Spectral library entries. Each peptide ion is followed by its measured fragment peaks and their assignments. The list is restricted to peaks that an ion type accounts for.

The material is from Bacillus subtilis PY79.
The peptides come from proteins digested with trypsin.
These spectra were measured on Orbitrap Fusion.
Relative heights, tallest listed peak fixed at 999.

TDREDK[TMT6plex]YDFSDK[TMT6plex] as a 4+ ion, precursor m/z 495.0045
120.08 239 imm. F
136.08 117 imm. Y
230.17 198 tag ion
235.11 28 int. FS
373.18 15 b_3
376.28 337 y_1
401.18 16 int. DRE
473.29 23 y_2-H2O
491.30 259 y_2
516.21 16 int. DRED
560.33 23 y_3-H2O
578.34 218 y_3
599.24 16 b_5-H2O
617.26 106 b_5
636.36 34 int. DK[TMT6plex]Y
725.41 31 y_4
751.39 20 int. DK[TMT6plex]YD
946.52 52 a_6
956.50 62 b_6-H2O
974.51 244 b_6
1109.58 124 a_7
1119.56 16 b_7-H2O
1137.58 81 b_7
1234.59 47 b_8-H2O
1252.61 999 b_8
1371.68 33 a_9
1399.68 36 b_9
P(correct): 0.99

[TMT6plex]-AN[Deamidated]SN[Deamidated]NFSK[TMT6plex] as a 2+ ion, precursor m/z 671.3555
230.17 999 tag ion
273.21 165 a_1
301.21 227 b_1
376.28 250 y_1
416.24 855 b_2
463.31 228 y_2
503.27 95 b_3
610.38 144 y_3
618.29 583 b_4
707.40 59 y_4-NH3
724.42 575 y_4
732.34 193 b_5
839.45 140 y_5
851.41 146 a_6
879.41 115 b_6
926.48 436 y_6
966.44 55 b_7
1041.51 139 y_7
P(correct): 0.99

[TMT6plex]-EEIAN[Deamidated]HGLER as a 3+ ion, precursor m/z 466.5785
102.06 78 imm. E
110.07 791 imm. H
143.12 77 int. GL-CO
158.09 55 y_1-NH3
171.11 44 int. GL
175.12 389 y_1
195.09 53 int. HG
230.17 368 tag ion
287.14 84 y_2-NH3
304.16 52 y_2
310.12 40 int. N[Deamidated]HG
331.22 86 a_1
359.21 314 b_1
417.25 117 y_3
457.24 63 y_4-NH3
460.26 235 a_2
474.27 939 y_4
488.26 999 b_2
573.35 151 a_3
601.34 423 b_3
611.33 726 y_5
672.38 214 b_4
726.36 96 y_6
779.38 45 y_7-H2O
787.41 786 b_5
797.39 103 y_7
906.45 85 b_6-H2O
924.46 100 b_6
963.48 40 b_7-H2O
981.49 74 b_7
P(correct): 0.99

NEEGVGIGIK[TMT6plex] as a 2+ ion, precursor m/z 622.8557
102.06 105 imm. E
143.12 47 int. GI-CO
171.11 43 int. GI
216.10 167 a_2
226.08 143 b_2-H2O
227.07 59 b_2-NH3
230.17 608 tag ion
244.09 316 b_2
356.11 45 b_3-NH3
373.14 207 b_3
376.28 899 y_1
413.13 61 b_4-NH3
430.16 106 b_4
489.36 191 y_2
546.38 999 y_3
659.47 254 y_4
716.49 891 y_5
815.56 89 y_6
872.58 225 y_7
1001.62 70 y_8
P(correct): 0.99